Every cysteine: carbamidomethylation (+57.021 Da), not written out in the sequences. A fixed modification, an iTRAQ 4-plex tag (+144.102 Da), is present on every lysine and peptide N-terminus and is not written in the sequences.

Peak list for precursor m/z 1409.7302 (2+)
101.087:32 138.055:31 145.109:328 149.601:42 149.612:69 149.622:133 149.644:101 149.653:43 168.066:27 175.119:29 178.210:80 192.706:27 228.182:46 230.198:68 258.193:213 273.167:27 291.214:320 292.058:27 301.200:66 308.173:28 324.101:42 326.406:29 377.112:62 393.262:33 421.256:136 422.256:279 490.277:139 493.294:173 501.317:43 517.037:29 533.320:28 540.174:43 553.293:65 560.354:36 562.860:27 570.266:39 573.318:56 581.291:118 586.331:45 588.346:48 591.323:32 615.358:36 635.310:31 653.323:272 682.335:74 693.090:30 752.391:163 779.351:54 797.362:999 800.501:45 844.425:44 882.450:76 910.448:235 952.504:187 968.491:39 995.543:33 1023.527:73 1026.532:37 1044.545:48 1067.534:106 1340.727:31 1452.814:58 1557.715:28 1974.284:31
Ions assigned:
145.11: whole tag
230.20: a1+
258.19: b1+
291.21: y1+
324.10: int YC
377.11: int CTD
393.26: a2+
421.26: b2+
422.26: y2+
493.29: y3+
501.32: int DLK
540.17: int YCTD
553.29: a3+
581.29: b3+
588.35: int LKDS
615.36: int NDLK
635.31: y4-H2O+
653.32: y4+
682.34: b4+
752.39: y5+
779.35: b5-H2O+
797.36: b5+
882.45: a6+
910.45: b6+
952.50: y7+
968.49: b14-H2O++
1023.53: b7+
1067.53: y8+
1452.81: y10+
Match: IYCTDLLNNDLKDSIVCAMK
Match probability: 99%
Theoretical neutral mass: 2817.4440 Da
Precursor error: +0.6 ppm
Explained intensity: 73%
Cleavages seen: 15 of 19
Protein: Sperm acrosome membrane-associated protein 3 (Spaca3, Q9D9X8)
Protein's organism: Mus musculus
Residues the ladder does not order: N8-D10, L11-K12, S14-I15

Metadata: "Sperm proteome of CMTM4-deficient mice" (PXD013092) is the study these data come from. This one is from Mus musculus. Cleaved with trypsin. Acquisition instrument: Q Exactive.